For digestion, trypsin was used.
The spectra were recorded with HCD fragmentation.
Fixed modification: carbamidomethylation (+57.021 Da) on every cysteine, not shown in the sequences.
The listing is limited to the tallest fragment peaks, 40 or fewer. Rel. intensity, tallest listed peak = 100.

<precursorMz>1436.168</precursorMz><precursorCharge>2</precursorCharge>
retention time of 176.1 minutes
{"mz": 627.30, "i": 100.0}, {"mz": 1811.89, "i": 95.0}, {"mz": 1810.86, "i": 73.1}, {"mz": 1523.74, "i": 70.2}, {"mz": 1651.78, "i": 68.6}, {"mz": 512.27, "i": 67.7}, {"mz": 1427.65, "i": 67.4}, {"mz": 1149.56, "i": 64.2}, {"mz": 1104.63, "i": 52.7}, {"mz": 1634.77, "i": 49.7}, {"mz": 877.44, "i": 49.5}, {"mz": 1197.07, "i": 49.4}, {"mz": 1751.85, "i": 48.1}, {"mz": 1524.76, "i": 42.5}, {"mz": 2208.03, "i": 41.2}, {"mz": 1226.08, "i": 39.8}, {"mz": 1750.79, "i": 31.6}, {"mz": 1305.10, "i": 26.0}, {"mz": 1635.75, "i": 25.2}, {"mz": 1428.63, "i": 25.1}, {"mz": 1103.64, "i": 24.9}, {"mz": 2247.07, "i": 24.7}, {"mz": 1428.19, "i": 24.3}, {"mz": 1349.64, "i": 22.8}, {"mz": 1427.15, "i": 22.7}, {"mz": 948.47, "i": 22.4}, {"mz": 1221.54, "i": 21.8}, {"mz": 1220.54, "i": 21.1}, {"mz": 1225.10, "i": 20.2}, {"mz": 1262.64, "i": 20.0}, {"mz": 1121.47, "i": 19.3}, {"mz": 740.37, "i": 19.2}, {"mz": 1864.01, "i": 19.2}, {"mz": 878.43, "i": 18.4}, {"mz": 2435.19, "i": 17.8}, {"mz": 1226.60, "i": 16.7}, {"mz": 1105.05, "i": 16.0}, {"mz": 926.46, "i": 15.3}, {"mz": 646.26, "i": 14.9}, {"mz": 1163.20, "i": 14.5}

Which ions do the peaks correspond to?
512.27 (y4); 627.30 (y5 +D); 740.37 (y6 +I); 877.44 (y7 +H); 948.47 (y8 +A); 1149.56 (y10 +SN); 1262.64 (y11 +L); 1349.64 (y12 +S); 1523.74 (y14 +SS); 1651.78 (y15 +Q); 2208.03 (y20); 1225.10 (y23^2+ +GPS); 1305.10 (y24^2+ +C); 1121.47 (b10); 1220.54 (b11 +V); 1634.77 (y15-NH3); 646.26 (b6-H2O); 1427.15 (p-H2O^2+); 1427.65 (p-NH3^2+); 1221.54 (b11 isotope)

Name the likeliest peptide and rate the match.
VYCGPSPSCLVQSSSLSNAHIDYTTK
ID confidence: 0.99

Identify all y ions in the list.
y4, y5, y6, y7, y8, y10, y11, y12, y14, y15, y20, y23 and y24.

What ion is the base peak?
m/z 627.30, ion y5, the last 5 residues (DYTTK), charge 1+.

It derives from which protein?
Host cell factor 1 (HCFC1, P51610), residues 1951 to 1976.

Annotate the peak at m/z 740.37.
At m/z 740.37: y6, corresponding to the last 6 residues (IDYTTK), charge 1+.